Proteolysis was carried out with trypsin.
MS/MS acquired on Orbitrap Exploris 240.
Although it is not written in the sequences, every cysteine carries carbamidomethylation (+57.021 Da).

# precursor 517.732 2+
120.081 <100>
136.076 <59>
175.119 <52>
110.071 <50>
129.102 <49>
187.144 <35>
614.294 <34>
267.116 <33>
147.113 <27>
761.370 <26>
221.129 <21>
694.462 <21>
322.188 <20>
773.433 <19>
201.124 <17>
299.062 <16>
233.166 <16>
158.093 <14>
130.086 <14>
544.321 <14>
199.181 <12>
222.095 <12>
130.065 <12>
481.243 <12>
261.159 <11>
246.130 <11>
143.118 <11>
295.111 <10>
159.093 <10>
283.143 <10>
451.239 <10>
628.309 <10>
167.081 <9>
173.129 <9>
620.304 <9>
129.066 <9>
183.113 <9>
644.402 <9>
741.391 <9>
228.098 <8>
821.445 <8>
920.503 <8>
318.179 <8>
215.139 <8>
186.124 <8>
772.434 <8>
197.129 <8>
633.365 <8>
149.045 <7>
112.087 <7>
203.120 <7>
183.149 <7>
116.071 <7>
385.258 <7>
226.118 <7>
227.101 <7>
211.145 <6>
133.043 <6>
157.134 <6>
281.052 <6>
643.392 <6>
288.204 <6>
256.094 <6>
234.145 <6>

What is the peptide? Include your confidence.
DGTFYEFR [0.99]

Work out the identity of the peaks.
175.119	y1 +R
322.188	y2 +F
614.294	y4 +YE
761.370	y5 +F
158.093	y1-NH3
256.094	b3-H2O
112.087	immonium R-NH3
120.081	immonium F
136.076	immonium Y
Probably co-isolated: MYLFYGNK/2 at m/z 518.25, with y1 147.113, b2 295.111, y3 318.179, y4 481.243, y5 628.309, y6 741.391